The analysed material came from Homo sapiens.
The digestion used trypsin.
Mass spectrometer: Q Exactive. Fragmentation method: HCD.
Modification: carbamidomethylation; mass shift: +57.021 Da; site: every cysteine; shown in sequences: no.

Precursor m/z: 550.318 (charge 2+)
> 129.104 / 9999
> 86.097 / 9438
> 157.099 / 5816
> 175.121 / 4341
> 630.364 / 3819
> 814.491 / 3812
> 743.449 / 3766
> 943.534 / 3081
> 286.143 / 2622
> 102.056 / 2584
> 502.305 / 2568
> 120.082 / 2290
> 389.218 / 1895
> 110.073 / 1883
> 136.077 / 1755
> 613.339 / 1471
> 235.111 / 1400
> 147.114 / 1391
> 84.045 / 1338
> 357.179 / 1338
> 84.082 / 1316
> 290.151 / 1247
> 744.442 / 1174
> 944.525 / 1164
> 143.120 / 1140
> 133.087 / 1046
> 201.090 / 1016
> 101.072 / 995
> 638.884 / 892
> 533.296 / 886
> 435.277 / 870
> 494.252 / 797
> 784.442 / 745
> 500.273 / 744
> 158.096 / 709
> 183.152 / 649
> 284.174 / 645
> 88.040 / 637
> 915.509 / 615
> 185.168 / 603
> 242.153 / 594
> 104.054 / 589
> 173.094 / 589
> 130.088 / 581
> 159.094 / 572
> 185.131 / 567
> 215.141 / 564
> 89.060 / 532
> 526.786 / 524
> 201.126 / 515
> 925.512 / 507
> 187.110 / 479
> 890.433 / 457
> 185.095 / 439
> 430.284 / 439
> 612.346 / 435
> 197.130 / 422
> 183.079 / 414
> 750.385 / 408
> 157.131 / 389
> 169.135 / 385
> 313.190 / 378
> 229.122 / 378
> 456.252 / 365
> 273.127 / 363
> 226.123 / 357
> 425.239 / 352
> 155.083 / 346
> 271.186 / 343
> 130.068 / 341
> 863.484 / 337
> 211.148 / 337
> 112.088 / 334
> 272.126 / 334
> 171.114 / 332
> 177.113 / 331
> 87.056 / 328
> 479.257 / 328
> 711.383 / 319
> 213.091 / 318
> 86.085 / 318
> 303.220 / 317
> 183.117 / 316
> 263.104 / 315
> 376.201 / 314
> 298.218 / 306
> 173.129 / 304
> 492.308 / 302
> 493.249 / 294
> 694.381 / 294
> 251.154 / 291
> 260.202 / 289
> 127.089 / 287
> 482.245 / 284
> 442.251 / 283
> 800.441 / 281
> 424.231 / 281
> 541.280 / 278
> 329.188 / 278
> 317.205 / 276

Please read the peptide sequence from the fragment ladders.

The precursor ion at m/z 550.318 carries charge 2+, so its neutral mass is 1098.621 Da.

The y series goes from the C-terminus, and its starting value is water plus a proton (19.018):
y1 175.121: +156.103 = R
y2 290.151: +115.030 = D
y3 389.218: +99.067 = V
y4 502.305: +113.087 = L/I
y5 630.364: +128.059 = Q
y6 743.449: +113.085 = L/I
y7 814.491: +71.042 = A
y8 943.534: +129.043 = E
Delta (MH+ - last y): 156.09 = perhaps R, or G + V (order unknown)

b ladder (N-terminus first), start = proton (1.007):
b ion 157.099: +156.092 = perhaps R, or G + V (order unknown)
b ion 286.143: +129.044 = E
b ion 357.179: +71.036 = A
b ion 925.512: +568.333 = a gap, left open
The last b ion falls 156.11 short of MH+ minus water, which corresponds to R

These steps get as far as [gap 156.092]EALQLVDR, leaving the gaps open. Mass does not tell L from I, so L stands for either.

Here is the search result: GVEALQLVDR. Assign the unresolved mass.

156.092 Da is GV, whose residues add up to 156.090.
Total: 1098.603 Da calculated, 1098.621 Da from the precursor.

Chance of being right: 0.99
Assigned peaks:
129.10  a2
86.10  Imm-L/I
157.10  b2
175.12  y1
630.36  y5
814.49  y7
743.45  y6
943.53  y8
286.14  b3
102.06  Imm-E
502.31  y4
389.22  y3
613.34  y5-NH3
84.05  Imm-E-H2O
357.18  b4
290.15  y2
201.09  EA internal
101.07  Imm-Q
158.10  y1-NH3
88.04  Imm-D
242.15  LQ internal
173.09  EA-CO internal
185.13  AL internal
201.13  VE-CO internal
925.51  b9
612.35  y5-H2O
183.08  EA-H2O internal
313.19  ALQ internal
229.12  VE internal
456.25  QLVD internal
112.09  Imm-R-NH3
694.38  b7-NH3
329.19  a4